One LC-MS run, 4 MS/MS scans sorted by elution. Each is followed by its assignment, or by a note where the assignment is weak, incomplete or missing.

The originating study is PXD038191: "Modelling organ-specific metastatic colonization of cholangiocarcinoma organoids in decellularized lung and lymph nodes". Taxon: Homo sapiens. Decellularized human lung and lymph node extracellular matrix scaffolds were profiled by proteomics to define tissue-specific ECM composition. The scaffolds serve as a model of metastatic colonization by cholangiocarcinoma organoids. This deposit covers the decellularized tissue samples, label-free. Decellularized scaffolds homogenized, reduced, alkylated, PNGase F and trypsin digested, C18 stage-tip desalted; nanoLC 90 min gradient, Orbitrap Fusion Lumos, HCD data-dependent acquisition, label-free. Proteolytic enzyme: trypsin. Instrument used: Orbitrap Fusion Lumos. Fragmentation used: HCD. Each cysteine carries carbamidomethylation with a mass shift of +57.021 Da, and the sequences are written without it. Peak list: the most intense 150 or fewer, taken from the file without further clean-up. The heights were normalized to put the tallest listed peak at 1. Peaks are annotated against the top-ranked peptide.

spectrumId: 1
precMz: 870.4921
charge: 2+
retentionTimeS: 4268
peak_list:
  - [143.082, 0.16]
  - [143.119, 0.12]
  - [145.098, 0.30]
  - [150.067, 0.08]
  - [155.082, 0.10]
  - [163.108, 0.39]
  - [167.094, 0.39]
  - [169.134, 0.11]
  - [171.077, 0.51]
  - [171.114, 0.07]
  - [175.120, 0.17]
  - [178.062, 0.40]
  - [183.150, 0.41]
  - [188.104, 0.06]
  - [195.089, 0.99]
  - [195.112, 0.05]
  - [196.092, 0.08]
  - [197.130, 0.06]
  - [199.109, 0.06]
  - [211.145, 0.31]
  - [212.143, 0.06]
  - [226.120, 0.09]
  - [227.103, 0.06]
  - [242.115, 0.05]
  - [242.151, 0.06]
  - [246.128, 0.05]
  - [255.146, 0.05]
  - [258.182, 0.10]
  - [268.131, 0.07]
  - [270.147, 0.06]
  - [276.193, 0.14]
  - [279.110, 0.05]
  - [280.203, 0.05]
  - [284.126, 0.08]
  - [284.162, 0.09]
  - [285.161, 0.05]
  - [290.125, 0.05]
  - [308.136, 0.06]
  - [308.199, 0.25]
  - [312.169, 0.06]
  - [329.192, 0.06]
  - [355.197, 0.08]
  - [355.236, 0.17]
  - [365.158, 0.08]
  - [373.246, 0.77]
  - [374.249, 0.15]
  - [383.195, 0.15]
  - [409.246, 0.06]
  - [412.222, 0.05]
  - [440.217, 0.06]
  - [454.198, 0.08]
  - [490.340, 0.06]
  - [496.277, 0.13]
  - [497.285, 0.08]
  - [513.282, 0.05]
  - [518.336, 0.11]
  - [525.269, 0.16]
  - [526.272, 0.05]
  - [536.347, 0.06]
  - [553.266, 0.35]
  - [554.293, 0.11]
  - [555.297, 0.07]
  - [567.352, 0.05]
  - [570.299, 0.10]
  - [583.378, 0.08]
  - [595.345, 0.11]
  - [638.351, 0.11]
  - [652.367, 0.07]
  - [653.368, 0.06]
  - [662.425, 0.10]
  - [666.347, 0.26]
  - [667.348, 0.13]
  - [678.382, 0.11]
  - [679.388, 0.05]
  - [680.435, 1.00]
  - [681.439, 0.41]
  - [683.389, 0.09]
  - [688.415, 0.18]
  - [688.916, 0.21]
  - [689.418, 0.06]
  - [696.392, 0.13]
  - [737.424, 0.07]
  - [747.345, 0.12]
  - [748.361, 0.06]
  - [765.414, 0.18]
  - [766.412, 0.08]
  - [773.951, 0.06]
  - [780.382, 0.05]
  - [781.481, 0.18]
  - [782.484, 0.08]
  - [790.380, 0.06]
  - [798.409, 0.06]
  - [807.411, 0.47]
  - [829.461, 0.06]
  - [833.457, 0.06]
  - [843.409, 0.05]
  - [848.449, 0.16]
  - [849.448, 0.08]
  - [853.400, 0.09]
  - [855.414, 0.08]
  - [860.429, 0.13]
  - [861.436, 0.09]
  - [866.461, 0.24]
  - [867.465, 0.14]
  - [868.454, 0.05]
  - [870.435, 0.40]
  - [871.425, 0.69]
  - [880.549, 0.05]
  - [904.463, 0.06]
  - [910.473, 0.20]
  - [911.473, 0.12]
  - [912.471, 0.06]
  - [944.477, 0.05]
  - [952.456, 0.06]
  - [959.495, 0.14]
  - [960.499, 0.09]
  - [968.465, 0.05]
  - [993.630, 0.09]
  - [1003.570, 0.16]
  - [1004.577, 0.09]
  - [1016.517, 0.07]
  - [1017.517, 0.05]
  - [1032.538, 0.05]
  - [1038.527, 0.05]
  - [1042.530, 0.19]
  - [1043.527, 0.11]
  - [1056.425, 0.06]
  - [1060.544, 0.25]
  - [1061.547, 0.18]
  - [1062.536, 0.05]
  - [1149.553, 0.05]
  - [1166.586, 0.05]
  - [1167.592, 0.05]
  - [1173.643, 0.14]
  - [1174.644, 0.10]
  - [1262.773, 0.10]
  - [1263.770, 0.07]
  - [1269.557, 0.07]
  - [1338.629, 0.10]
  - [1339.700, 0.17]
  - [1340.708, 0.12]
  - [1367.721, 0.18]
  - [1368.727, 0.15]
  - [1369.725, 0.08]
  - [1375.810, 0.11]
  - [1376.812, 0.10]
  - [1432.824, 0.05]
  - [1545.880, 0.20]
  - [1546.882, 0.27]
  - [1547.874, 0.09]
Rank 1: no reliable match

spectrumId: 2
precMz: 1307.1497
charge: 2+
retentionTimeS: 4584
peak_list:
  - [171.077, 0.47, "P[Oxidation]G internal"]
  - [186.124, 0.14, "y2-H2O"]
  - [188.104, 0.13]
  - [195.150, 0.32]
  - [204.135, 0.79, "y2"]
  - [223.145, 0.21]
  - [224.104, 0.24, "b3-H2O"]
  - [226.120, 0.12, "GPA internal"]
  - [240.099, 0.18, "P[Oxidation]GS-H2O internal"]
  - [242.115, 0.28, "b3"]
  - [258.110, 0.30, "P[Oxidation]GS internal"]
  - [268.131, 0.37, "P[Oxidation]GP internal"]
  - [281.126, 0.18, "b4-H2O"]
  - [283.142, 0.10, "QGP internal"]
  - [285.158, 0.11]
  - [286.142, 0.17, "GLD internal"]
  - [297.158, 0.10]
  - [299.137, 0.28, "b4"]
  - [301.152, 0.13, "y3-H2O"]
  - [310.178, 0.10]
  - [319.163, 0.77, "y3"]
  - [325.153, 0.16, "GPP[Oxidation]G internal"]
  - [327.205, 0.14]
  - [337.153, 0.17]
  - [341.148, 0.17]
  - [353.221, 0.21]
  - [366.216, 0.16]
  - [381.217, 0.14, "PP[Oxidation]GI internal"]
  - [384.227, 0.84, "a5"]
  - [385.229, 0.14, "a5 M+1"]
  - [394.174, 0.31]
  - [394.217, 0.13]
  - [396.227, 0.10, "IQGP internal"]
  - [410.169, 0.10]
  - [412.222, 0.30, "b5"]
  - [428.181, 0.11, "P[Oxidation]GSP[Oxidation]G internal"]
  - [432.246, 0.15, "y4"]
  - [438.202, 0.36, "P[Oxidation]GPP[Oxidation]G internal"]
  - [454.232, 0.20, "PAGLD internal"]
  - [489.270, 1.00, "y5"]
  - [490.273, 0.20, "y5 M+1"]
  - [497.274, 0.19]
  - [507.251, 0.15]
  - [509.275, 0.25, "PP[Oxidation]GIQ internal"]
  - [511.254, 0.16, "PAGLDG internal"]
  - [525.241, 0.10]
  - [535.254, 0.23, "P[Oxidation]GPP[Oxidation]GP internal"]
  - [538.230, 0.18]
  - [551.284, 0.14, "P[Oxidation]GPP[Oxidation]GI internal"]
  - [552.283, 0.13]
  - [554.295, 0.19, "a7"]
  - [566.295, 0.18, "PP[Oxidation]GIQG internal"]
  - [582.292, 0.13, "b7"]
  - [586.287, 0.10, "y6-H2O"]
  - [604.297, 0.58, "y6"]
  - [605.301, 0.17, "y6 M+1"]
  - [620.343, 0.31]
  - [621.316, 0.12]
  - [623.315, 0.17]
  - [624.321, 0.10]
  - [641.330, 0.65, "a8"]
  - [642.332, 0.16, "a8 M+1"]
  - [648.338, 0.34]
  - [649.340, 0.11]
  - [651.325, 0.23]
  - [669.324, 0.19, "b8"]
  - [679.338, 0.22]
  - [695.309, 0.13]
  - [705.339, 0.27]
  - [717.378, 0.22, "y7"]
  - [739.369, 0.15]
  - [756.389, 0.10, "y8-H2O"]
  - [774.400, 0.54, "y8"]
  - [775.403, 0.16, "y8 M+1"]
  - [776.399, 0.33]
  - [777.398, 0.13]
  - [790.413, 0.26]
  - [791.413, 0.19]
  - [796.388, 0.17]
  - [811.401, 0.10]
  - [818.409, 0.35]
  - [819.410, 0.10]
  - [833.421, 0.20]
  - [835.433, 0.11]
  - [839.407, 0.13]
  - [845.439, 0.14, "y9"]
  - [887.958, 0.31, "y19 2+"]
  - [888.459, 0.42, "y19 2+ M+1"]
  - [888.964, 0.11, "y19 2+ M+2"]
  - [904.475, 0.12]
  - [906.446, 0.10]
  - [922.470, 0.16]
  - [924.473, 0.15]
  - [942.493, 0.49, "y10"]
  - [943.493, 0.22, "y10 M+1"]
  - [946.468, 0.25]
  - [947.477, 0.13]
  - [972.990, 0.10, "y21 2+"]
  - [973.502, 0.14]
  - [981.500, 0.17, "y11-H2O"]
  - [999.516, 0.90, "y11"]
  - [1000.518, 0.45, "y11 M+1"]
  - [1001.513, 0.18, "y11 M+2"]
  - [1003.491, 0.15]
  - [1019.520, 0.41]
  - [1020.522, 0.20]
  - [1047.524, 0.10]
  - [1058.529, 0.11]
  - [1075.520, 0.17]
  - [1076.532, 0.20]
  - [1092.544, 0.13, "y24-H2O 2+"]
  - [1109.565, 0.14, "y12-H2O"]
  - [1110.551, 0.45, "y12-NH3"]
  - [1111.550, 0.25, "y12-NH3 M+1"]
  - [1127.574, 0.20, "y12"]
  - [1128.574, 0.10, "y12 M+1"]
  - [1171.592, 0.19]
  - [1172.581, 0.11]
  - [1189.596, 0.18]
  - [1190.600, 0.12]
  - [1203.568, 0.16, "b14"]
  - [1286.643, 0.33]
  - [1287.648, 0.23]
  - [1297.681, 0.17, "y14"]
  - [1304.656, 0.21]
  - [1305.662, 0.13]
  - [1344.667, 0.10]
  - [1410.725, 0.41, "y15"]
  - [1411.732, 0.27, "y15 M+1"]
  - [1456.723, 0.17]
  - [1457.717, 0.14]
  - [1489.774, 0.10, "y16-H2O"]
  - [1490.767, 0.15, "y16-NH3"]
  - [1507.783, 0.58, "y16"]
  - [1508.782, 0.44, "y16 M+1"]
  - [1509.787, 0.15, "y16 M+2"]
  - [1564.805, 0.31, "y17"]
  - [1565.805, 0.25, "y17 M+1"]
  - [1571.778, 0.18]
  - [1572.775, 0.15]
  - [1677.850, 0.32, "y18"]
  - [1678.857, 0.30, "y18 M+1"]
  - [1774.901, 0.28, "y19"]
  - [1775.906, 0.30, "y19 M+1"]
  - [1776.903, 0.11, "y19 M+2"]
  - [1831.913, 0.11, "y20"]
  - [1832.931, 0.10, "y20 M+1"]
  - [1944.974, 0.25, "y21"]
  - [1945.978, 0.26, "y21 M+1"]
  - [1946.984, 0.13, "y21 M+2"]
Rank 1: GPSGLP[Oxidation]GSP[Oxidation]GPP[Oxidation]GPP[Oxidation]GIQGPAGLDGLDGK (prob. 0.75)

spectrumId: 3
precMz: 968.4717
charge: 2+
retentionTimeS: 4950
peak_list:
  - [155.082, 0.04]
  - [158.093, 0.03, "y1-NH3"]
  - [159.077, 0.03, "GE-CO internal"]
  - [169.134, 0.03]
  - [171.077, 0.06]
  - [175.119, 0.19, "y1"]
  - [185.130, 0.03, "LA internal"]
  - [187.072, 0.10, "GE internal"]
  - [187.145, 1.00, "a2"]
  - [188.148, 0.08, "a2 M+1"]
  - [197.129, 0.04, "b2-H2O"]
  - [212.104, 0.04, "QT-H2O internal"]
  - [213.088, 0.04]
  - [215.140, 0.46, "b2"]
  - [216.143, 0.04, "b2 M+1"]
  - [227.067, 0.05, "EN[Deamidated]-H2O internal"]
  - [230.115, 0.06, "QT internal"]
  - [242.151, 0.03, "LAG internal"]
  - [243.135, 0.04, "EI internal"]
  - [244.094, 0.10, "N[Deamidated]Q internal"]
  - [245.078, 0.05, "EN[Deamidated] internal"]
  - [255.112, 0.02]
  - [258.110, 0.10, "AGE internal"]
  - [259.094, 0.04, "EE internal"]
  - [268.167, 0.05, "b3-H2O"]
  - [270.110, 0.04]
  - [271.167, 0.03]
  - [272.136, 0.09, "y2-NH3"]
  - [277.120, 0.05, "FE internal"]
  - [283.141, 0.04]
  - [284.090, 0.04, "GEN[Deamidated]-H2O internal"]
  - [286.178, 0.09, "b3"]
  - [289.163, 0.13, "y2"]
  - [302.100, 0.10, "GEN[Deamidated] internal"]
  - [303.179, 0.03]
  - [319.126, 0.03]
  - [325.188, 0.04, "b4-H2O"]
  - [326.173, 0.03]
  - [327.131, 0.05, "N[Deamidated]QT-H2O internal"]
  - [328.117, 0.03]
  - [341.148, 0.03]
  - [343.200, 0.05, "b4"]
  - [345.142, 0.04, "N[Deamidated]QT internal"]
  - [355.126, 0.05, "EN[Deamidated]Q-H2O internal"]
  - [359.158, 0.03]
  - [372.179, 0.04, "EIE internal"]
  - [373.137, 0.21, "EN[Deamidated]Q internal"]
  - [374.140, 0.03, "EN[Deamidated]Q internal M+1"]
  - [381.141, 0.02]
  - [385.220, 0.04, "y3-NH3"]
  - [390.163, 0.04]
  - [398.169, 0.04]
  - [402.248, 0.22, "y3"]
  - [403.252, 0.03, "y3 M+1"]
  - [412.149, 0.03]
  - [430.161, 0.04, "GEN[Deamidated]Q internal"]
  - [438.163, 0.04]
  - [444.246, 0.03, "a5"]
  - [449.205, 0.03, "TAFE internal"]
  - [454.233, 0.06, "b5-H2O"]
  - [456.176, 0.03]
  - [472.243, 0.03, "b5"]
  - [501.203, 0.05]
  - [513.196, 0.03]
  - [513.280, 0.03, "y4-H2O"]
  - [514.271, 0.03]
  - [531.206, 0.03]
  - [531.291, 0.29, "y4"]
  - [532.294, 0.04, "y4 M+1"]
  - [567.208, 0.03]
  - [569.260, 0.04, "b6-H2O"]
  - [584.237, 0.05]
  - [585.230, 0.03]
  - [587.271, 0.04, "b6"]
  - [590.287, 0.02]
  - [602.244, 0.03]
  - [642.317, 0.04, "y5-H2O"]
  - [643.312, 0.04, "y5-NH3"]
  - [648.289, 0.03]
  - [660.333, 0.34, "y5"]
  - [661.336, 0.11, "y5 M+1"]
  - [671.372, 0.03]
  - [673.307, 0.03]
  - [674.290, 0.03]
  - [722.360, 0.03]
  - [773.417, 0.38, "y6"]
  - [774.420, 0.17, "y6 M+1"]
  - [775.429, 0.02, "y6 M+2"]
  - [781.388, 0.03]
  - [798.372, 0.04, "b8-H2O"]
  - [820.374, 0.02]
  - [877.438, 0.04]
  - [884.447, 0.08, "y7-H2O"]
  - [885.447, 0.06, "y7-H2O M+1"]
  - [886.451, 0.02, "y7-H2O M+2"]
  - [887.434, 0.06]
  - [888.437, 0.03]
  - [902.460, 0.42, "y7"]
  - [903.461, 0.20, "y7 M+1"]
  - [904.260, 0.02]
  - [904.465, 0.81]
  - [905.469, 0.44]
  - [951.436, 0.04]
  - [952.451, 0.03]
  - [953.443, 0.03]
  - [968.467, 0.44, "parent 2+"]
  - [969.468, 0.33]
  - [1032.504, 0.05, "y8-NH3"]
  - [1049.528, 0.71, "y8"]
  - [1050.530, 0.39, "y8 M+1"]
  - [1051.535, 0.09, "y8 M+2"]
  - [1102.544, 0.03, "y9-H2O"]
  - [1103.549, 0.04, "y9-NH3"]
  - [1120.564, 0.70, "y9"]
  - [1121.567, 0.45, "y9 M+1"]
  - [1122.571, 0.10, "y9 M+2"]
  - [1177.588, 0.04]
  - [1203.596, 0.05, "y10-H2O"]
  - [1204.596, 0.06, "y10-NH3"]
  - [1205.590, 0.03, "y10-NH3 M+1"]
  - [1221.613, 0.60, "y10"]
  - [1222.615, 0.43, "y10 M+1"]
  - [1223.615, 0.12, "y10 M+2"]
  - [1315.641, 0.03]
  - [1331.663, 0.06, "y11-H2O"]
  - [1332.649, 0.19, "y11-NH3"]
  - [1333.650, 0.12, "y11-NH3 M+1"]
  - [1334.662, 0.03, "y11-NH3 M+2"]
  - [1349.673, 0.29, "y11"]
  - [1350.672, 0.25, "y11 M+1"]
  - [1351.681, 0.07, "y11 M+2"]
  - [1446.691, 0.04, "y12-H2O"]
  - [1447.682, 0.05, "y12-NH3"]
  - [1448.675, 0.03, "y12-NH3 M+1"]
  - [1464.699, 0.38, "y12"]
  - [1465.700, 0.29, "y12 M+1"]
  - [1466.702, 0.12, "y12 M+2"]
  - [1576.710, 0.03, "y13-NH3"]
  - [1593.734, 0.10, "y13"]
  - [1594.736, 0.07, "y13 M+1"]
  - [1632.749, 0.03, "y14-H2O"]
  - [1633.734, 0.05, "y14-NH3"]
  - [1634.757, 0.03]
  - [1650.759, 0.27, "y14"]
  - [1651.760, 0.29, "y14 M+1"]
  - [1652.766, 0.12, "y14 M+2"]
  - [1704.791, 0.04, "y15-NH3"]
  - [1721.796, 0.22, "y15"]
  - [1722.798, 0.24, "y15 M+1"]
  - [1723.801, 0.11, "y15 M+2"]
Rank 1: TLAGEN[Deamidated]QTAFEIEELNR (prob. 0.99)
Calculated mass: 1934.9222 Da; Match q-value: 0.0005

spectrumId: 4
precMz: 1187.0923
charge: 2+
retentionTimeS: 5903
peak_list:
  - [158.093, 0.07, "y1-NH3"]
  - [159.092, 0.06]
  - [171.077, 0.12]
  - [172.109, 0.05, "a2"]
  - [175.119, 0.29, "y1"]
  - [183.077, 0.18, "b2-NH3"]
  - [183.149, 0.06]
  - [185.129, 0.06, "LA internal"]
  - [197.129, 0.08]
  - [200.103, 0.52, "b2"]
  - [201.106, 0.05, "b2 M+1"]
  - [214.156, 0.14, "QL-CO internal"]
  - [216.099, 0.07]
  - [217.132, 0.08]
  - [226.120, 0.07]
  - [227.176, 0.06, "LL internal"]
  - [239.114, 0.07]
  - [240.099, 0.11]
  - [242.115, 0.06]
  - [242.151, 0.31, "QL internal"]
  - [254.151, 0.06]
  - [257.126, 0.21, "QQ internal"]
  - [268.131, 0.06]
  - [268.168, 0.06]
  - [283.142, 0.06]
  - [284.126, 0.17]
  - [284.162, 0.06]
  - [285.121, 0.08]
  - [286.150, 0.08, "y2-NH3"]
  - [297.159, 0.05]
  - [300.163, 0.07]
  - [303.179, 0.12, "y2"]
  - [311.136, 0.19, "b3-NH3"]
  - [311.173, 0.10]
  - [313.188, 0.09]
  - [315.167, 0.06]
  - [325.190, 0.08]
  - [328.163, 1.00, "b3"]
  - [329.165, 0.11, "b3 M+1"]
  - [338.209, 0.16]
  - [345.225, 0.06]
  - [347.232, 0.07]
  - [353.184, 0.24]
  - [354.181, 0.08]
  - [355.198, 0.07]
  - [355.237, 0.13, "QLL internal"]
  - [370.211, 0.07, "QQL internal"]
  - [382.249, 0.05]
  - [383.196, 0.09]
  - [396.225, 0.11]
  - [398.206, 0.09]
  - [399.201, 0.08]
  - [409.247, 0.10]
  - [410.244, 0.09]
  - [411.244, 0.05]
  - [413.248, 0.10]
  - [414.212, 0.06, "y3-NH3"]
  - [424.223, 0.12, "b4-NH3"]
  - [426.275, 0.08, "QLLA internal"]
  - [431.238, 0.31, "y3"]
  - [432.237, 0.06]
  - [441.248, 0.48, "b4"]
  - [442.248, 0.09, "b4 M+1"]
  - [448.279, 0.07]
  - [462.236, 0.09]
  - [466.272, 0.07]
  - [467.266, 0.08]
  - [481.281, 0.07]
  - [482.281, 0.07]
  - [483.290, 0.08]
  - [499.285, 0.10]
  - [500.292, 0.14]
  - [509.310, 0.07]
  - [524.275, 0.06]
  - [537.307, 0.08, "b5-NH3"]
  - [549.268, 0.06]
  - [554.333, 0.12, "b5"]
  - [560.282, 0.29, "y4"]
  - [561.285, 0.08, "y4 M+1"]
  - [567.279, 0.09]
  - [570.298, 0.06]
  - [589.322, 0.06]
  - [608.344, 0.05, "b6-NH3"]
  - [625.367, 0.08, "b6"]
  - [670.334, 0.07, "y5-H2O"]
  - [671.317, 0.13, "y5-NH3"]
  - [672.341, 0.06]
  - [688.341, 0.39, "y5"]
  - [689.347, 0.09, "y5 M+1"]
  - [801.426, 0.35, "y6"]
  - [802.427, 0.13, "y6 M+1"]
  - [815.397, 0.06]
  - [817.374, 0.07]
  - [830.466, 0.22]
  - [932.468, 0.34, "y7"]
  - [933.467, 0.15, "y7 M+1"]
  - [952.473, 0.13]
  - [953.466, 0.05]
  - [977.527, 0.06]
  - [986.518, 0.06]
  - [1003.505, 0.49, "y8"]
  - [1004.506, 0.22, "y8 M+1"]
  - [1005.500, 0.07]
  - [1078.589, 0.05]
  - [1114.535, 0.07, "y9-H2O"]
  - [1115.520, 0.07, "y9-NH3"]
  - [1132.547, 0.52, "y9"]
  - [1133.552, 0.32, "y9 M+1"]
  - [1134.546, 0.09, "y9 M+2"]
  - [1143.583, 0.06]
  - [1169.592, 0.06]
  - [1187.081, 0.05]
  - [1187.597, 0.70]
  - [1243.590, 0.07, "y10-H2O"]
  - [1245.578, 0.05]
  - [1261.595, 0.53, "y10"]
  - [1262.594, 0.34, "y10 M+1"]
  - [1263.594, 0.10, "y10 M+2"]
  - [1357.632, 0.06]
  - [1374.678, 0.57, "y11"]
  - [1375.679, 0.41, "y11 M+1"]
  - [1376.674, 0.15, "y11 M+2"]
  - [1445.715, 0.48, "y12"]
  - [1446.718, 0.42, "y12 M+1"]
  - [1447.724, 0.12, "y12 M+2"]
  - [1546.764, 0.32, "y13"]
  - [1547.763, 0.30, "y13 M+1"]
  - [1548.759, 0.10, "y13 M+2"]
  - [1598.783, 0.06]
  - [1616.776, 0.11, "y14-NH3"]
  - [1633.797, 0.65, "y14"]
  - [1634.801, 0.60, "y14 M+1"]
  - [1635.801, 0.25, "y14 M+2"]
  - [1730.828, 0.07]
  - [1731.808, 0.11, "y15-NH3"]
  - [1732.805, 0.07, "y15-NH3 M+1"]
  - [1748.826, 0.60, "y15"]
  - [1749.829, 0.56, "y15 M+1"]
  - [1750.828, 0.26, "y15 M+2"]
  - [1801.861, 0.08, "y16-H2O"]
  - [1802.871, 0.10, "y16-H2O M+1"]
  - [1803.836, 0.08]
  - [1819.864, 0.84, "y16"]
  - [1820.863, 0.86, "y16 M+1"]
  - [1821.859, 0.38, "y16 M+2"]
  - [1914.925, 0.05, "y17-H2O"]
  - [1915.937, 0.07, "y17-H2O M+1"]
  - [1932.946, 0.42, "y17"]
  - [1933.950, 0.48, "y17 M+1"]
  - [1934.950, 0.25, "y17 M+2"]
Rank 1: AQQLLAN[Deamidated]STALEEAMLQEQQR (prob. 0.90)
Calculated mass: 2372.1642 Da